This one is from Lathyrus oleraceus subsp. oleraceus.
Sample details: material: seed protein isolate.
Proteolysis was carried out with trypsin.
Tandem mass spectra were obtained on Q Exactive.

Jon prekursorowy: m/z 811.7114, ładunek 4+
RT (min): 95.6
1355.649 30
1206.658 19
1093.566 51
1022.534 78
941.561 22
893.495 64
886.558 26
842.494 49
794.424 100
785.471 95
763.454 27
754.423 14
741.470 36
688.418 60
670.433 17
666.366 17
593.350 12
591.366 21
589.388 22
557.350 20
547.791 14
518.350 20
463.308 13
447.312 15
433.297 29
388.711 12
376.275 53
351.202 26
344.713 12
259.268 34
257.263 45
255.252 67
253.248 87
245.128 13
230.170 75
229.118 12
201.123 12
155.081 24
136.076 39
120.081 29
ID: (+229.16)-FTSTQVEAIISGIQPGLTMVVGPPGTGK(+229.16) [0.90]
Calculated monoisotopic mass: 3242.7990 Da | Mass error: +5.4 ppm | Bonds covered: 13 of 27 | Source protein: Intron-binding protein aquarius (KIW84_063184, A0A9D4W9E5) | Species: Pisum sativum | Residues whose order the peaks leave open: F1-T4, I10-V20, G25-T26
Fragment assignments: 376.275 (y1 +K(+229.16)) | 433.297 (y2 +G) | 591.366 (y4 +GT) | 688.418 (y5 +P) | 344.713 (y5(2+)) | 785.471 (y6 +P) | 842.494 (y7 +G) | 941.561 (y8 +V) | 666.366 (b4) | 794.424 (b5 +Q) | 893.495 (b6 +V) | 1022.534 (b7 +E) | 1093.566 (b8 +A) | 1206.658 (b9 +I) | 155.081 (internal-PG) | 201.123 (internal-IS) | 229.118 (internal-VE) | 351.202 (internal-VGPP) | 120.081 (imm. F) | 230.170 (whole tag)